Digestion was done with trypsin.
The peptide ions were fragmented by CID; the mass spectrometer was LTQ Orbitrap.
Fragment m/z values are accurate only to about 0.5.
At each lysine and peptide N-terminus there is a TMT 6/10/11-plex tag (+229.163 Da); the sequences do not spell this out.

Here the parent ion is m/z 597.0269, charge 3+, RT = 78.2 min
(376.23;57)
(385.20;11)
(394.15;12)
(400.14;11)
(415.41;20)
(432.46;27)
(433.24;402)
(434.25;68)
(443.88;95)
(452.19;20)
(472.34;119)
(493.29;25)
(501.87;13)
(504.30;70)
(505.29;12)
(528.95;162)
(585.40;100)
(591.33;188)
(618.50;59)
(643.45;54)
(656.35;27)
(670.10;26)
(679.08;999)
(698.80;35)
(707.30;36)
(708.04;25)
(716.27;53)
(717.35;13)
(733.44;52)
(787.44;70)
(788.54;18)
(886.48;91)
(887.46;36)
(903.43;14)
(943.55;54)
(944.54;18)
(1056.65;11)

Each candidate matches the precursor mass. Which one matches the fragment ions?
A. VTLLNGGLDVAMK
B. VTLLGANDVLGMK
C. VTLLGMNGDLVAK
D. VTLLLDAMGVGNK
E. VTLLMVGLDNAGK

E (VTLLMVGLDNAGK). Ion types: b and y; matched: 2 for A, 2 for B, 2 for C, 2 for D and 13 for E.

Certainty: confident
Fragment matches: 376.23 (y1), 433.24 (y2), 434.25 (y2 M+1), 443.88 (b6^2), 472.34 (b7^2), 504.30 (y3), 505.29 (y3 M+1), 528.95 (b8^2), 591.33 (precursor-18^3), 643.45 (b10^2), 656.35 (b4), 679.08 (b11^2), 707.30 (b12^2), 716.27 (y5-17), 717.35 (y5-17 M+1), 733.44 (y5), 787.44 (b5), 788.54 (b5 M+1), 886.48 (b6), 887.46 (b6 M+1), 903.43 (y7), 943.55 (b7), 944.54 (b7 M+1), 1056.65 (b8)